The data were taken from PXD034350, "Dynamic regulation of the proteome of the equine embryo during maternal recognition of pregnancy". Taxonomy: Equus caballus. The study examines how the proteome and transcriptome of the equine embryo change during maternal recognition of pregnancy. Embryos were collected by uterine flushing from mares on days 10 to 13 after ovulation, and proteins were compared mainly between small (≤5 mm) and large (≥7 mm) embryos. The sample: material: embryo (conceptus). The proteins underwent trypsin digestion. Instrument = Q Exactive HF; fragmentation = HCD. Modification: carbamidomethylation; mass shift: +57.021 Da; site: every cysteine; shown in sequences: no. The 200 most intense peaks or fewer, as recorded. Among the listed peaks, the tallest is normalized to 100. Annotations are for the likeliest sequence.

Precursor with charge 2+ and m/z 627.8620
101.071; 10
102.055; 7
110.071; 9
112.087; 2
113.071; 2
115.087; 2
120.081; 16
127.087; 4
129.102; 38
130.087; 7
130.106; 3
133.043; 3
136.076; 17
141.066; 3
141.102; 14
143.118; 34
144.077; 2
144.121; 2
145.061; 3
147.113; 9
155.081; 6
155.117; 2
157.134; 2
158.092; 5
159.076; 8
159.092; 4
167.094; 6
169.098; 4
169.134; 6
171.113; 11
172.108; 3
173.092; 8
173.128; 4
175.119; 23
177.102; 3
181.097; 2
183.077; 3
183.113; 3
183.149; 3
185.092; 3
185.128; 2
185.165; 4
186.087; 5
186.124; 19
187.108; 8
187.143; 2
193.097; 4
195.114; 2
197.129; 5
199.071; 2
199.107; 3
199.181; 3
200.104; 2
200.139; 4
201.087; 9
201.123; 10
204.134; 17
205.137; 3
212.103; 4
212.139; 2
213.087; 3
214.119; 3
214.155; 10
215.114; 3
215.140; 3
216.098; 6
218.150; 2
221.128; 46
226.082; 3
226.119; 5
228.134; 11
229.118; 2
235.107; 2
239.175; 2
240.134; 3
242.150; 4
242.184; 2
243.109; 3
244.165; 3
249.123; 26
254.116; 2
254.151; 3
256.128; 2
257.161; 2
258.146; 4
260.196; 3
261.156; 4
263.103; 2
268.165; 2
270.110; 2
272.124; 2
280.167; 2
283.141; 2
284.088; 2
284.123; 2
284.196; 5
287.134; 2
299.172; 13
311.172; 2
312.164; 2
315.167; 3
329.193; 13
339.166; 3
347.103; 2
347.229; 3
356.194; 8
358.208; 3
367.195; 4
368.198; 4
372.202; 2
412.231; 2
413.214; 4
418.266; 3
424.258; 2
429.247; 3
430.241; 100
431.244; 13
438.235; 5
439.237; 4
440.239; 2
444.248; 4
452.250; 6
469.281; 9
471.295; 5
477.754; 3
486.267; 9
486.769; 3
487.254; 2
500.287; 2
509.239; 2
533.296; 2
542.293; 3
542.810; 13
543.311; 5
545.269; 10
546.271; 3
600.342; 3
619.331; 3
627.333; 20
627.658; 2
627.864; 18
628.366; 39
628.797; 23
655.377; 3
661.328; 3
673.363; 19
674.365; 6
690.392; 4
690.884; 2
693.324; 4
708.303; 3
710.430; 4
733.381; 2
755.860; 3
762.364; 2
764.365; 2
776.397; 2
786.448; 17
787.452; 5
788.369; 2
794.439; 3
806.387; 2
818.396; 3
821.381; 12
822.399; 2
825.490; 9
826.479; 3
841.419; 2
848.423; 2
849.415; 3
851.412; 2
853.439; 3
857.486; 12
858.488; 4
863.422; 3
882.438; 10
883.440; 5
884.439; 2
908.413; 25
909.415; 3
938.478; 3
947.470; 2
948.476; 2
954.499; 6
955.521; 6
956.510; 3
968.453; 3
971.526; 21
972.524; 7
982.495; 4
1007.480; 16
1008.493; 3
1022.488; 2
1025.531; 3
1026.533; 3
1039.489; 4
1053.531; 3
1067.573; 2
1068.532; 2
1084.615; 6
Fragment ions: 175.12: y1; 430.24: y4; 545.27: y5; 673.36: y6; 786.45: y7; 857.49: y8; 429.25: y8++; 971.53: y9; 486.27: y9++; 1084.62: y10; 542.81: y10++; 171.11: b2; 284.20: b3; 469.28: b5; 825.49: b8; 158.09: y1-NH3; 412.23: y4-H2O; 413.21: y4-NH3; 954.50: y9-NH3; 477.75: y9-NH3++; 452.25: b5-NH3; 143.12: a2; 627.86: p++; 256.13: int(PSA); 299.17: int(INA); 112.09: imm. R-NH3; 144.12: a2 M+1; 431.24: y4 M+1; 486.77: y9++ M+1; 543.31: y10++ M+1; 546.27: y5 M+1; 674.37: y6 M+1; 787.45: y7 M+1; 858.49: y8 M+1; 972.52: y9 M+1
Best candidate: GIINAIKDPSAR (confidence 0.99)
Modified residues: none
Calculated mass: 1253.7092 Da
Precursor error: +0.2 ppm
Explained intensity: 32%
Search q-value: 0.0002
Precursor neutral mass: 1253.709 Da
Residues the ladder does not order: G1-I2, P9-A11